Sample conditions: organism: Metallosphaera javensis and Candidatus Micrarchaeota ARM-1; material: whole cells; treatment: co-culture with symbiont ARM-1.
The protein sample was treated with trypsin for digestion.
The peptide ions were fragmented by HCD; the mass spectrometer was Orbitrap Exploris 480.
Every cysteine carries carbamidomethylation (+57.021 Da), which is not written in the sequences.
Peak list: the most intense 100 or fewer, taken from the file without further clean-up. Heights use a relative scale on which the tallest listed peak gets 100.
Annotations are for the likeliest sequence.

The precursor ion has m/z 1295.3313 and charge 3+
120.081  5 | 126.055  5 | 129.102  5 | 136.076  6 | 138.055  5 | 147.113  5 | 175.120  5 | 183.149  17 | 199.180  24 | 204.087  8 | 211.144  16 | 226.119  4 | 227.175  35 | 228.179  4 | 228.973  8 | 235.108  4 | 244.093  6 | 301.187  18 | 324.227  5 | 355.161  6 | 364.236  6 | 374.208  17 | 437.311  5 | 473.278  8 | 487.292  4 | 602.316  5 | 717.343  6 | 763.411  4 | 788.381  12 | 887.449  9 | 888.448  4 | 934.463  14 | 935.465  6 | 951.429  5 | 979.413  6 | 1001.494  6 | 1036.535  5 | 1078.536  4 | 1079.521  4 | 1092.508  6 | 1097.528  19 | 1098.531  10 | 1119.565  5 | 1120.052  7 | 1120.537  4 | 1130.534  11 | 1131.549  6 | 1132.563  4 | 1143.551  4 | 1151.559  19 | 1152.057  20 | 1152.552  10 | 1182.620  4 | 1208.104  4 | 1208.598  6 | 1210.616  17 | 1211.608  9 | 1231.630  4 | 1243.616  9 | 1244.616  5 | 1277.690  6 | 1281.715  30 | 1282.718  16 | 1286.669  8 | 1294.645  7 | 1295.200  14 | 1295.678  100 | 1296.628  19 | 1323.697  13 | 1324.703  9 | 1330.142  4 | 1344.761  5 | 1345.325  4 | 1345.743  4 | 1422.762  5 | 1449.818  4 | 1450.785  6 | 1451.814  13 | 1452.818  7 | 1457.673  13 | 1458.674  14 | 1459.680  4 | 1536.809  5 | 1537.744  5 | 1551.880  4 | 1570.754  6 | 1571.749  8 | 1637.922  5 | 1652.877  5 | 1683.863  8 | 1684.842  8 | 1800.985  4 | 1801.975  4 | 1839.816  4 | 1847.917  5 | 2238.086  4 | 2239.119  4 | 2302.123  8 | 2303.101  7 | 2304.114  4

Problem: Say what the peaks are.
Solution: 147.113 = y1; 763.411 = y6; 934.463 = y8; 1097.528 = y9; 1210.616 = y10; 1323.697 = y11; 1422.762 = y12; 1536.809 = y13; 1683.863 = y14; 2302.123 = y20; 1151.559 = y20 2+; 227.175 = b2; 437.311 = b4; 129.102 = y1-H2O; 1079.521 = y9-H2O; 1119.565 = y20-CH4SO 2+; 199.180 = a2; 324.227 = int LLP; 374.208 = int PIY; 473.278 = int PIYV; 487.292 = int LPIY; 602.316 = int PIYVE; 717.343 = int PIYVED; 120.081 = Imm-F; 136.076 = Imm-Y; 228.179 = b2 13C; 935.465 = y8 13C; 1098.531 = y9 13C; 1152.057 = y20 2+ 13C; 1152.552 = y20 2+ 13C2; 1324.703 = y11 13C

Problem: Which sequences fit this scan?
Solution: LLLPIYVEDAVNEIPDTTGM(ox)FNVIIYGNEMDKLK
Match confidence: 99%

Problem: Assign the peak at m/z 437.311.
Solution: The peak at m/z 437.311 comes from b4, that is, the first 4 residues (LLLP), charge 1+.

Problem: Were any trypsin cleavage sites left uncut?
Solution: No cut occurred after K32, so the count is 1.